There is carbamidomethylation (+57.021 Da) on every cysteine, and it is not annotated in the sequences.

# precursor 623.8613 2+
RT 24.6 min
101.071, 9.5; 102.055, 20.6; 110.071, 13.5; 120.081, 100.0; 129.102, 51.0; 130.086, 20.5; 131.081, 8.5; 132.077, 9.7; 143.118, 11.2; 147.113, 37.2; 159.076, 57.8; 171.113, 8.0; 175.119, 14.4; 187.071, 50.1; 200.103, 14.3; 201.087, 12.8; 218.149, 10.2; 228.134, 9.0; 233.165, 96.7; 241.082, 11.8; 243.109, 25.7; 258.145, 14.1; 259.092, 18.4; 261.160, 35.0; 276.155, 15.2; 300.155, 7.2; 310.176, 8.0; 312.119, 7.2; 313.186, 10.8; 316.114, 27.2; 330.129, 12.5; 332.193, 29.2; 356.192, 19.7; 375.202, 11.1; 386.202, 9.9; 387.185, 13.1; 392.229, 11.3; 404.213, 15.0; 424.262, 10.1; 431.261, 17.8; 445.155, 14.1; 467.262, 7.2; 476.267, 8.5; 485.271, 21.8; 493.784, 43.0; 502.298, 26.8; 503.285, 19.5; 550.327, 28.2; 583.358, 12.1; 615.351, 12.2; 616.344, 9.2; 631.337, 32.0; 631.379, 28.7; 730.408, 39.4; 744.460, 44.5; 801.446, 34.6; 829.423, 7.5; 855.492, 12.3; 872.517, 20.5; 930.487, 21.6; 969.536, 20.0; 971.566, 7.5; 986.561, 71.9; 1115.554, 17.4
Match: FLNQIKVQEK
ID confidence: 0.99
Molecular formula: C57H95N15O16; Intensity explained: 58%
Matched peaks: {"y1": 147.113, "y2": 276.155, "y3": 404.213, "y4": 503.285, "y5": 631.379, "y6": 744.460, "y7": 872.517, "y8": 986.561, "y8^2": 493.784, "y9^2": 550.327, "b2": 261.160, "b3": 375.202, "b5": 616.344, "b8": 971.566, "y1-H2O": 129.102, "y1-NH3": 130.086, "y2-H2O": 258.145, "y3-H2O": 386.202, "y3-NH3": 387.185, "y4-H2O": 485.271, "y7-NH3": 855.492, "y8-NH3": 969.536, "a2": 233.165, "p-NH3^2": 615.351, "internal LN": 228.134, "internal NQ": 243.109, "internal LNQ": 356.192, "Imm-Q": 101.071, "Imm-E": 102.055, "Imm-F": 120.081}

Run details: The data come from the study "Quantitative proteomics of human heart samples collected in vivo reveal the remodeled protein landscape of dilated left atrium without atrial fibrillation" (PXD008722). Species of origin: Homo sapiens. Experimental condition: material: right atrium biopsy; clinical group: mitral valve regurgitation; fraction: 5. The protease used was trypsin. The mass spectrometer used was Q Exactive, with HCD as the fragmentation method.